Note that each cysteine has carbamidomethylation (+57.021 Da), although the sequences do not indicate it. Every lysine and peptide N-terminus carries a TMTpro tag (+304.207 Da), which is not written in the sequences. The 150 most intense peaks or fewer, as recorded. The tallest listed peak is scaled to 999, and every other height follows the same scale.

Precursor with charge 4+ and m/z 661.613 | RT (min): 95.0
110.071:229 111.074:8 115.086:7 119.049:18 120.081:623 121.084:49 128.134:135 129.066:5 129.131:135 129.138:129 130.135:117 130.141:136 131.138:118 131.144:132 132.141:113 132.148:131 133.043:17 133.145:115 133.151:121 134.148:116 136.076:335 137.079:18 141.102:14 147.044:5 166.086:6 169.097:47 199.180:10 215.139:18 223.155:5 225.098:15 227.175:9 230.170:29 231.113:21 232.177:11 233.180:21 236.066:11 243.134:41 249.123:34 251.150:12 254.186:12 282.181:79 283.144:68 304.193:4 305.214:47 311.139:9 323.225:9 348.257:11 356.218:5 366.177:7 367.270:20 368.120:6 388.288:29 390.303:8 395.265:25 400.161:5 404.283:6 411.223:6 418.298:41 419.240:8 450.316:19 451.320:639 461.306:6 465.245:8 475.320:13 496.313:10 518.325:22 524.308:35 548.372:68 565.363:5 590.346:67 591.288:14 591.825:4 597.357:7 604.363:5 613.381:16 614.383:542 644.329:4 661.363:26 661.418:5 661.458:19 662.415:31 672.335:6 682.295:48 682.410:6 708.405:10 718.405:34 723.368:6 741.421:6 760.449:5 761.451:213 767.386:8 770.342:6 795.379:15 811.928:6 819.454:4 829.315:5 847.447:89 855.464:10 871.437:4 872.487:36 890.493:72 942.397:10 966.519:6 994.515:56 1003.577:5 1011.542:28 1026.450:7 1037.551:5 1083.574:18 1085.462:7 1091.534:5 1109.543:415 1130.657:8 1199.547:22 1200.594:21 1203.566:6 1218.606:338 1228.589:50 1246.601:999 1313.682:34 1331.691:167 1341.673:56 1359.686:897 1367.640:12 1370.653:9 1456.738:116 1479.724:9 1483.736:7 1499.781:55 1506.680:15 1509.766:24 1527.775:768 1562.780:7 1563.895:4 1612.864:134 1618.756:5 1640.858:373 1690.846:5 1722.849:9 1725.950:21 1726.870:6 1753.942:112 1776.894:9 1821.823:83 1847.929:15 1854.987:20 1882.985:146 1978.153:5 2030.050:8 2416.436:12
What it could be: {"IGDQEFDHLPALLEFYK": "almost certain"}
Modified residues: only the fixed ones
Calculated mass: 2642.4241 Da
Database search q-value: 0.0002
Order taken from the database: none
Peak annotations: 451.32 -> y1, 614.38 -> y2, 761.45 -> y3, 890.49 -> y4, 1003.58 -> y5, 418.30 -> b1, 475.32 -> b2, 590.35 -> b3, 718.41 -> b4, 847.45 -> b5, 994.52 -> b6, 1109.54 -> b7, 1246.60 -> b8, 1359.69 -> b9, 1456.74 -> b10, 1527.78 -> b11, 1640.86 -> b12, 1753.94 -> b13, 1882.99 -> b14, 2030.05 -> b15, 597.36 -> y2-NH3, 872.49 -> y4-H2O, 1091.53 -> b7-H2O, 1228.59 -> b8-H2O, 1341.67 -> b9-H2O, 1509.77 -> b11-H2O, 811.93 -> b12-H2O^2, 390.30 -> a1, 819.45 -> a5, 966.52 -> a6, 1218.61 -> a8, 1331.69 -> a9, 1499.78 -> a11, 1612.86 -> a12, 1725.95 -> a13, 1854.99 -> a14, 141.10 -> int(PA-CO), 169.10 -> int(PA), 199.18 -> int(LL-CO), 215.14 -> int(LE-CO), 223.16 -> int(HL-CO), 227.18 -> int(LL), 243.13 -> int(LE), 251.15 -> int(HL), 282.18 -> int(LPA), 283.14 -> int(FY-CO), 311.14 -> int(FY), 356.22 -> int(LLE), 366.18 -> int(DHL), 395.27 -> int(LPAL), 400.16 -> int(FDH), 419.24 -> int(HLPA), 524.31 -> int(PALLE), 110.07 -> Imm-H, 120.08 -> Imm-F, 136.08 -> Imm-Y, 305.21 -> tag ion, 128.13 -> tag reporter, 129.13 -> tag reporter, 129.14 -> tag reporter, 130.14 -> tag reporter, 130.14 -> tag reporter, 131.14 -> tag reporter, 131.14 -> tag reporter, 132.14 -> tag reporter, 132.15 -> tag reporter, 133.15 -> tag reporter, 133.15 -> tag reporter, 134.15 -> tag reporter, 111.07 -> Imm-H+i, 121.08 -> Imm-F+i, 137.08 -> Imm-Y+i

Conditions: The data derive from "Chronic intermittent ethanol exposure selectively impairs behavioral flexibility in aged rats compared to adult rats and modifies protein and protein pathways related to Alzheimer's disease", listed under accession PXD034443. The sample originates from Rattus norvegicus. Protease used: trypsin. Instrument used: Q Exactive HF.